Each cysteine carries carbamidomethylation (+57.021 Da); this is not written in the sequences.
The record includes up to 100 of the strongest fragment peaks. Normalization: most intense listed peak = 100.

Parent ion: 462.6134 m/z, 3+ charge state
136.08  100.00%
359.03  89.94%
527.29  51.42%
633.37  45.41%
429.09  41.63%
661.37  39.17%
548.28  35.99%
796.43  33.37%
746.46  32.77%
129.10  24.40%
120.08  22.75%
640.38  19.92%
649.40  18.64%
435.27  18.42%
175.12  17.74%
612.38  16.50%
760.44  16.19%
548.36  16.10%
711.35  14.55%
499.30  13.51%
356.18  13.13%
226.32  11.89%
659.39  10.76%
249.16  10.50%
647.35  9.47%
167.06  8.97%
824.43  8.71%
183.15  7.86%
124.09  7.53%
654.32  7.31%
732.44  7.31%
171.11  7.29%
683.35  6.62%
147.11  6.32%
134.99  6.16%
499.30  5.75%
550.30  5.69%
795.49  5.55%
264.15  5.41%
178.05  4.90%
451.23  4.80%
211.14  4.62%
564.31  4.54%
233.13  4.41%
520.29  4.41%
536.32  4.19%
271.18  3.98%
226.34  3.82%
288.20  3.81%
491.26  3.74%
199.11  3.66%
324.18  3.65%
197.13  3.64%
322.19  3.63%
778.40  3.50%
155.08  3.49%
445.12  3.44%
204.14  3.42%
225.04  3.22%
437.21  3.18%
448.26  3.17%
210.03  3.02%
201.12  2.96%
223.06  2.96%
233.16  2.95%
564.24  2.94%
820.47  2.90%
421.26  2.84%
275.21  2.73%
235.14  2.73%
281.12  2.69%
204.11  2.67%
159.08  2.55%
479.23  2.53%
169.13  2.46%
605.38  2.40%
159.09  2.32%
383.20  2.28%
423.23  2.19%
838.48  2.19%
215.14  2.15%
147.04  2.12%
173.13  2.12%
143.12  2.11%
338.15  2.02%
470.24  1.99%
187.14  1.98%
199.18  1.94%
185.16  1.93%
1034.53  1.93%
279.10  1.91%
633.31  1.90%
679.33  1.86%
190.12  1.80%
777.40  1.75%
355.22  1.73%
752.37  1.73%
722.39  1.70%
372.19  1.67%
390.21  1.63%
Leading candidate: LRQELPTLFLR (confidence 0.99)
Theoretical neutral mass: 1384.8191 Da
Mass error: -0.5 ppm
Intensity explained: 25%
Bonds covered: 7 of 10
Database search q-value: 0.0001
Precursor neutral mass: 1384.818 Da
Order not shown by the fragments: L1-E4
Assignments: 175.12 is y1, 288.20 is y2, 435.27 is y3, 548.36 is y4, 649.40 is y5, 746.46 is y6, 527.29 is b4, 264.15 is b4^2, 640.38 is b5, 838.48 is b7, 271.18 is y2-NH3, 820.47 is b7-H2O, 499.30 is a4, 612.38 is a5, 120.08 is imm. F

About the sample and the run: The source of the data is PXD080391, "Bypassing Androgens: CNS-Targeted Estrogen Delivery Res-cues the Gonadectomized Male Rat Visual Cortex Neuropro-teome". Sample origin: Rattus norvegicus. The sample: strain: Brown Norway; material: visual cortex. For digestion, trypsin was used. The measurements were made on Orbitrap Exploris 480.